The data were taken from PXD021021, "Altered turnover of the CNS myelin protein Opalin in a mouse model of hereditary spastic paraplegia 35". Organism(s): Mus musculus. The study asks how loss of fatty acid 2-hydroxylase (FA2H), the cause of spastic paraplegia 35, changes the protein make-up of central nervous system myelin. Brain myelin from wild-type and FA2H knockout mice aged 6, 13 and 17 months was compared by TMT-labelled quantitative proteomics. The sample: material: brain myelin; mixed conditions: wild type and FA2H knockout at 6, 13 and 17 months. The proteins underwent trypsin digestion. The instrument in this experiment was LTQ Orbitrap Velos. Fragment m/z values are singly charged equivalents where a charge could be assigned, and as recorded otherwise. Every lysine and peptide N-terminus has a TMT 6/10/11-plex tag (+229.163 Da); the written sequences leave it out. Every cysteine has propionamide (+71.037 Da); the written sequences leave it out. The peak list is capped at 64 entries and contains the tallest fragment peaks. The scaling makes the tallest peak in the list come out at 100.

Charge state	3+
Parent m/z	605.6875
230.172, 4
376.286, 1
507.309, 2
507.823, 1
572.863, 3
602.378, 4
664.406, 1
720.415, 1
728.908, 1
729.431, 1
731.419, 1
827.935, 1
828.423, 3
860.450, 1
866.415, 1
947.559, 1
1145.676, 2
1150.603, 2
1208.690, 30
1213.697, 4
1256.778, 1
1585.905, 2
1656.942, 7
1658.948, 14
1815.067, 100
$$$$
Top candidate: EEAPKAEPEK
Chance of being right: 90%
Next best: none found
PTMs: only the fixed ones
Formula: C72[13C]12H138N15[15N]3O25
Monoisotopic mass: 1814.0394 Da
Mass error: +0.7 ppm
Backbone bonds with an ion: 5 of 9
Protein's organism: Mus musculus
Neutral mass: 1814.041 Da
Peak annotations:
602.38	y3
731.42	y4
1256.78	y7
664.41	y8(2+)
507.31	b5(2+)
1213.70	b7
720.42	y9-NH3(2+)
1815.07	prec
230.17	tag ion